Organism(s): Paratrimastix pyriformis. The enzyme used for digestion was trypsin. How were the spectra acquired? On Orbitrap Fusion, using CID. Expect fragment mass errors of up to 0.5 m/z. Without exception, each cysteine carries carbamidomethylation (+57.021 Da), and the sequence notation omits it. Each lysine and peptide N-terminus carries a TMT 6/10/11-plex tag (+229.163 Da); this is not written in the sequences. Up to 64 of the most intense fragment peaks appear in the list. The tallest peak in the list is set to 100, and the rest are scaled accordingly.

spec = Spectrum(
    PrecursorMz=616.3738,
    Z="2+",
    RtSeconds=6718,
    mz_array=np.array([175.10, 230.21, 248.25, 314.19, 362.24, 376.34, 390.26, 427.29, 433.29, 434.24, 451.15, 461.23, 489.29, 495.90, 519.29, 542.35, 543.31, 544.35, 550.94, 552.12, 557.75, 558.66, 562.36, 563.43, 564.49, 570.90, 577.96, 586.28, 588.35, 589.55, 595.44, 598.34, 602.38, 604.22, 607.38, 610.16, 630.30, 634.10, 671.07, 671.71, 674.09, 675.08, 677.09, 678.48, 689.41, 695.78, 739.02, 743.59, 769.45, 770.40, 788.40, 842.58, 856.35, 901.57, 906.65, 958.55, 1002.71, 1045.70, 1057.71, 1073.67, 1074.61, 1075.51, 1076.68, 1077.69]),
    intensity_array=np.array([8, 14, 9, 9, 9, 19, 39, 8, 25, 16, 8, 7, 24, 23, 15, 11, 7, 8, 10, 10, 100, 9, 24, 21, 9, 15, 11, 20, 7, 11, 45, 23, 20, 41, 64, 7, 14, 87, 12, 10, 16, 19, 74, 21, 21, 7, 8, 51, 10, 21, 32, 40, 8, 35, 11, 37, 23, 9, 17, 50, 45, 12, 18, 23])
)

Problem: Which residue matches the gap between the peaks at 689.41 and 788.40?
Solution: A gap of 98.99 fits valine (V), residue mass 99.07.

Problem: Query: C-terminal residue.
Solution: Arginine (R)

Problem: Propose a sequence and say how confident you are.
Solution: CVLSVLGVR (99%)

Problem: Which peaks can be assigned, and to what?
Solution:
175.10 y1
314.19 y3-NH3
362.24 a1
390.26 b1
427.29 y4-NH3
461.23 a2
489.29 b2
602.38 b3
607.38 precursor-H2O(2+)
630.30 y6
689.41 b4
743.59 y7
770.40 b5-H2O
788.40 b5
842.58 y8
901.57 b6
958.55 b7
1057.71 b8

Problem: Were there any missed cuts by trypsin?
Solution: The peptide contains none.